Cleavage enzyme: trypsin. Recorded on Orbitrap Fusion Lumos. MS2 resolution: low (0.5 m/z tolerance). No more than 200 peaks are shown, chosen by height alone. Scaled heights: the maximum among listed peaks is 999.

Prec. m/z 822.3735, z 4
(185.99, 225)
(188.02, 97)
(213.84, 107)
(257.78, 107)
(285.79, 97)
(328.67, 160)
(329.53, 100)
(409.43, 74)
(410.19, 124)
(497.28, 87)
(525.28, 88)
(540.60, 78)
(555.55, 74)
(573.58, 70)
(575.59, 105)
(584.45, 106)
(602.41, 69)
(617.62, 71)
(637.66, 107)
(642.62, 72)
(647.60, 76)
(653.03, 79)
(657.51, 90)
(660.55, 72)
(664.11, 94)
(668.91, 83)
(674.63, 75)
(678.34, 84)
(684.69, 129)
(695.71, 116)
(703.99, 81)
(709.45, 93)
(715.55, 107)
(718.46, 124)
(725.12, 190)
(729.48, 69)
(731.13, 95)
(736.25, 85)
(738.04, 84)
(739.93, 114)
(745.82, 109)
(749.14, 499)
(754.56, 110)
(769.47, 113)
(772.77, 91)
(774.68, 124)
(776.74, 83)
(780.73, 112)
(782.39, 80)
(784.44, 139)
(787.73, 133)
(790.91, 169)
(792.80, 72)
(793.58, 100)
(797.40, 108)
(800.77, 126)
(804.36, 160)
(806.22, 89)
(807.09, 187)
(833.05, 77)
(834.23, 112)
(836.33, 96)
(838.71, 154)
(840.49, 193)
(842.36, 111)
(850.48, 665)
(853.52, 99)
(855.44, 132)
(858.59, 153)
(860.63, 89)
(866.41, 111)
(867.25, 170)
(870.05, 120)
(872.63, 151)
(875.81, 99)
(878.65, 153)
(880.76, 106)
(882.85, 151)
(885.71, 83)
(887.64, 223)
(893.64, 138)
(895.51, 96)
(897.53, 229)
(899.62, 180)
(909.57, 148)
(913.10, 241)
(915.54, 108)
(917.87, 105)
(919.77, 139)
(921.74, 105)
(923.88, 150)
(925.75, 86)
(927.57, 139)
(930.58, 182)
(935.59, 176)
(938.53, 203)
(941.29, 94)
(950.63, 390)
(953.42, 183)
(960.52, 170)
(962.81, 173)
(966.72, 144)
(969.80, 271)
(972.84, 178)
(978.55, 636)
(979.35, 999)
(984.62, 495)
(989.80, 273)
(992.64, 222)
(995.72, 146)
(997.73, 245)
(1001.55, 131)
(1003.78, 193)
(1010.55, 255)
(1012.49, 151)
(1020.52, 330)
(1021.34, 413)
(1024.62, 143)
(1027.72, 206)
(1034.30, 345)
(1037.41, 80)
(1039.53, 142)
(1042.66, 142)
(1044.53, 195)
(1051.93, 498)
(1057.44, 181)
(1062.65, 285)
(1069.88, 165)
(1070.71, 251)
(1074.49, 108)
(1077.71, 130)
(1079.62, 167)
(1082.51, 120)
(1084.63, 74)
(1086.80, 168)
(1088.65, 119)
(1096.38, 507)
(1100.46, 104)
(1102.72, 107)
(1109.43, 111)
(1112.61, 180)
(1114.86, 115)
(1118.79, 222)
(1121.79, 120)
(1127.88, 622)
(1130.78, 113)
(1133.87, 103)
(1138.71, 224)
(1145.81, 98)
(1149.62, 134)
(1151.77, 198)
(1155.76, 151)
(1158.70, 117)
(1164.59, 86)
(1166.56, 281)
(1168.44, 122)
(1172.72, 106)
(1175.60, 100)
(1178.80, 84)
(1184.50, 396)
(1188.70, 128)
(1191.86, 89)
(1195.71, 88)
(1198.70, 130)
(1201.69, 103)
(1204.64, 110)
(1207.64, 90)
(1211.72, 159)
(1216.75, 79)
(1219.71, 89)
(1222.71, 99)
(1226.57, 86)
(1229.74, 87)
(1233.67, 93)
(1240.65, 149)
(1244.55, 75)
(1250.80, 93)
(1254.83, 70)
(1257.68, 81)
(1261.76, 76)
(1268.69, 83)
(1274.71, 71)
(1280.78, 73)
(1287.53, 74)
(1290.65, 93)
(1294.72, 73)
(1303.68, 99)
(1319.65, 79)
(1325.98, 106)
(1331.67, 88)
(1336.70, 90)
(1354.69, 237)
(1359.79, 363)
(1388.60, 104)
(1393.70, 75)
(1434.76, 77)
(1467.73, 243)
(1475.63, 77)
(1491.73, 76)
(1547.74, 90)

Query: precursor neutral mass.
3285.465 Da, from (m/z − 1.00728) × 4.

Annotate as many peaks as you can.
y_3 +AYR = 409.43, y_8 = 984.62, y_10 +NL = 1211.72, y_12++ +ER = 749.14, y_17++ = 978.55, y_17+++ = 653.03, y_18++ +F = 1051.93, b_7 = 866.41, b_8 +S = 953.42, b_9 +G = 1010.55, b_11 +SS = 1184.50, b_12 +F = 1331.67, b_13 +G = 1388.60, b_16++ +SLS = 838.71, b_14-H2O++ = 729.48, b_18++ or b_26+++ = 960.52

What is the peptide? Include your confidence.
TSMC[+57.0215]RTESGSSFGSLSDERNLPYSIDAYR (99%)

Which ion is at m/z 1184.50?
At m/z 1184.50: b_11, corresponding to the first 11 residues (TSMCRTESGSS), charge 1+.

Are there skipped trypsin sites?
2, after R5 and R19.

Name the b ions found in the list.
b7, b8, b9, b11, b12, b13 and b16.

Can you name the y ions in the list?
y3, y8, y10, y12, y17 and y18.